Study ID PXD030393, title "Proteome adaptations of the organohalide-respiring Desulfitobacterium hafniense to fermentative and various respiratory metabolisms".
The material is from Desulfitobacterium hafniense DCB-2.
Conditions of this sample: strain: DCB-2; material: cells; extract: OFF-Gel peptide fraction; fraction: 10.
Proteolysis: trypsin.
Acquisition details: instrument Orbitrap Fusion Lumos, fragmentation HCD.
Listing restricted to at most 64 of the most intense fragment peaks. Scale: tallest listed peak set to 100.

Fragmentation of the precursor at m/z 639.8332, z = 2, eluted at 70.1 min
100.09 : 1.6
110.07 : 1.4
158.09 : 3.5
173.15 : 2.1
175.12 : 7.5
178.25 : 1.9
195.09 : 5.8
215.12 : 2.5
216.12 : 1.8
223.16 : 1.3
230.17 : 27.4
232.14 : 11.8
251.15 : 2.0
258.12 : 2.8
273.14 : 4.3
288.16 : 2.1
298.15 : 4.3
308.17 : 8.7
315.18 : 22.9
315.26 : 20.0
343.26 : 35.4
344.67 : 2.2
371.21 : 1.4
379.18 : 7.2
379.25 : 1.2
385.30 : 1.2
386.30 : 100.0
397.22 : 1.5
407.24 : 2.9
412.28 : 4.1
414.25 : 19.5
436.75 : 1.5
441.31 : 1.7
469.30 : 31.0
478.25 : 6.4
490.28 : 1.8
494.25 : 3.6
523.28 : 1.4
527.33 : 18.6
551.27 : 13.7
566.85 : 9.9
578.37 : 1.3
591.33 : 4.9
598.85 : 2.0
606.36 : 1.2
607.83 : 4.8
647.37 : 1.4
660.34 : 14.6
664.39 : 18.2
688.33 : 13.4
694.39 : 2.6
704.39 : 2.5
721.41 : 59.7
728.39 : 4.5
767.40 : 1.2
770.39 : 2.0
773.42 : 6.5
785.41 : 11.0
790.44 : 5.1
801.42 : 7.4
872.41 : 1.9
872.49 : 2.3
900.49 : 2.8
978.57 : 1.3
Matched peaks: {"175.12": "y1+", "232.14": "y2+", "379.18": "y3+", "478.25": "y4+", "591.33": "y5+", "728.39": "y6+", "785.41": "y7+", "343.26": "b1+", "494.25": "b2+", "551.27": "b3+", "688.33": "b4+", "344.67": "b4++", "801.42": "b5+", "900.49": "b6+", "158.09": "y1-NH3+", "215.12": "y2-NH3+", "315.18": "y3-CH4SO+", "414.25": "y4-CH4SO+", "527.33": "y5-CH4SO+", "664.39": "y6-CH4SO+", "721.41": "y7-CH4SO+", "872.41": "y8-CH4SO+", "315.26": "a1+", "523.28": "a3+", "660.34": "a4+", "773.42": "a5+", "872.49": "a6+", "607.83": "parent-CH4SO++", "308.17": "int(GHL)", "407.24": "int(GHLV)", "110.07": "immonium H", "230.17": "intact tag"}
Plausible peptides: {"[+229.1629]-IC[+47.9847]GHLVM[+15.9949]GR": 0.90}
Modifications: a TMT 6/10/11-plex tag on the N-terminus, trioxidation on C2 and oxidation on M7; Chemical formula: C49[13C]4H92N15[15N]O16S2; Calculated mass: 1277.6423 Da; Share of listed intensity explained: 64%; Cleavages seen: 8 of 8; Source protein: Rubrerythrin (Dhaf_2235, B8FSQ7); Protein's organism: Desulfitobacterium hafniense; Neutral mass: 1277.652 Da; Order not shown by the fragments: none